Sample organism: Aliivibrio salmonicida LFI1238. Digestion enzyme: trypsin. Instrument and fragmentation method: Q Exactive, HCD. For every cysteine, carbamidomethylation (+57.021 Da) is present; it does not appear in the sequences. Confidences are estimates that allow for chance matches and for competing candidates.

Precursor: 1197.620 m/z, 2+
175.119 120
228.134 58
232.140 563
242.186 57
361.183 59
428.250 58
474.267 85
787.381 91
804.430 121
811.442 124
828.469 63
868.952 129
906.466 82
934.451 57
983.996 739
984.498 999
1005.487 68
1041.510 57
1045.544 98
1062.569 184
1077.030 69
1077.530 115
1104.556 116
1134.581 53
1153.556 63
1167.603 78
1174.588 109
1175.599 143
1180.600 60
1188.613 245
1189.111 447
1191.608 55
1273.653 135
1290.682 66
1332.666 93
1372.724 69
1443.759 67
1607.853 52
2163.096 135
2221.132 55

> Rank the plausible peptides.
LKADTEEFAVVESFPTRIEGR
Confidence: confident

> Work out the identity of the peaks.
175.119: y_1, 232.140: y_2, 361.183: y_3, 474.267: y_4, 828.469: y_7, 1062.569: y_9, 1191.608: y_10, 1290.682: y_11, 1607.853: y_14, 804.430: y_14(2+), 868.952: y_15(2+), 983.996: y_17(2+), 1041.510: y_18(2+), 1077.030: y_19(2+), 242.186: b_2, 428.250: b_4, 787.381: b_7, 934.451: b_8, 1005.487: b_9, 1104.556: b_10, 1332.666: b_12, 2163.096: b_19, 811.442: y_7-17, 1045.544: y_9-17, 1174.588: y_10-17, 1273.653: y_11-17, 1372.724: y_12-17, 1443.759: y_13-17, 1188.613: prec-18(2+), 1189.111: prec-17(2+), 984.498: y_17(2+) isotope, 1077.530: y_19(2+) isotope, 1175.599: y_10-17 isotope